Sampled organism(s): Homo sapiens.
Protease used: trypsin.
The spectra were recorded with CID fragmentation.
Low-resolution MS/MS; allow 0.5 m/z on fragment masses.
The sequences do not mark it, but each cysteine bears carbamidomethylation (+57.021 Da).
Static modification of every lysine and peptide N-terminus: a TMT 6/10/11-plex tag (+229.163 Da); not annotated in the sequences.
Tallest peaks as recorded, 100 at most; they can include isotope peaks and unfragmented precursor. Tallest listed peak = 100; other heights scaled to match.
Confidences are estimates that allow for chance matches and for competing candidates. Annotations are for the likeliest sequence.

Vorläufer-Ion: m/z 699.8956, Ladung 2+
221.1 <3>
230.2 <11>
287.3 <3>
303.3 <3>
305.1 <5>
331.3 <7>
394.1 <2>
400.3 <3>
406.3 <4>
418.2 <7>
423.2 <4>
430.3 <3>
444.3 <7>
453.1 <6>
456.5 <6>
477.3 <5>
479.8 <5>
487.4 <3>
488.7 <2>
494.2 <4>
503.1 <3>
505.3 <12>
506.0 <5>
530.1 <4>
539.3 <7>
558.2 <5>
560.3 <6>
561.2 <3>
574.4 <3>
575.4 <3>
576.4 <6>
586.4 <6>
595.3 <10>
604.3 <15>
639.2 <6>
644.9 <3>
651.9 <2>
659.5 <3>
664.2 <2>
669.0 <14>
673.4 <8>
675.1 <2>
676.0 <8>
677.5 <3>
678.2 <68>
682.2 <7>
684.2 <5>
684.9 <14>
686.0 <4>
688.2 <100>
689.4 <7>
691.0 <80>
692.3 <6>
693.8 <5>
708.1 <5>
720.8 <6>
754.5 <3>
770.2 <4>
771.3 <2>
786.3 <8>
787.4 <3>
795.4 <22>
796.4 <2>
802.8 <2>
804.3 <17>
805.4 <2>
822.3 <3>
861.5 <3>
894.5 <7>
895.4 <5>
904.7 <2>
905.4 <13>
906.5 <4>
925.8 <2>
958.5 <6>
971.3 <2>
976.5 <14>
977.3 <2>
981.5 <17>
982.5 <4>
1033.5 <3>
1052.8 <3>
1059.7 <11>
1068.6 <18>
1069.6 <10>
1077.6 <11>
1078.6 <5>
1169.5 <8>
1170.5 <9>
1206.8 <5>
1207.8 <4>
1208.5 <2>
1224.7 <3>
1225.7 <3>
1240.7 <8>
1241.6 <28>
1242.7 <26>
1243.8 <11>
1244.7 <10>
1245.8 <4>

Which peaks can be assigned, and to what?
423.2 = y3 +TFR, 494.2 = y4 +A, 595.3 = y5 +T, 795.4 = y7 +SL, 894.5 = y8 +V, 981.5 = y9 +S, 1068.6 = y10 +S, 331.3 = b1 +T, 418.2 = b2 +S, 505.3 = b3 +S, 604.3 = b4 +V, 804.3 = b6 +SL, 905.4 = b7 +T, 976.5 = b8 +A, 1077.6 = b9 +T, 1224.7 = b10 +F, 305.1 = y2-NH3, 400.3 = b2-H2O, 586.4 = b4-H2O, 673.4 = b5-H2O, 786.3 = b6-H2O, 958.5 = b8-H2O, 1059.7 = b9-H2O, 576.4 = a4, 691.0 = parent-H2O^2+, 787.4 = b6-H2O iso1, 796.4 = y7 iso1, 805.4 = b6 iso1, 895.4 = y8 iso1, 906.5 = b7 iso1, 977.3 = b8 iso1, 982.5 = y9 iso1, 1069.6 = y10 iso1, 1078.6 = b9 iso1, 1225.7 = b10 iso1

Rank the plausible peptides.
  TSSVSLTATFR, probability 0.99

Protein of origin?
Zinc finger CCCH-type antiviral protein 1 (ZC3HAV1, Q7Z2W4), residues 705 to 715.

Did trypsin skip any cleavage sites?
There are none.

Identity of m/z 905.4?
That's b7 at m/z 905.4, in other words the first 7 residues (TSSVSLT), charge 1+.

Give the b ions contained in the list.
b1, b2, b3, b4, b6, b7, b8, b9 and b10.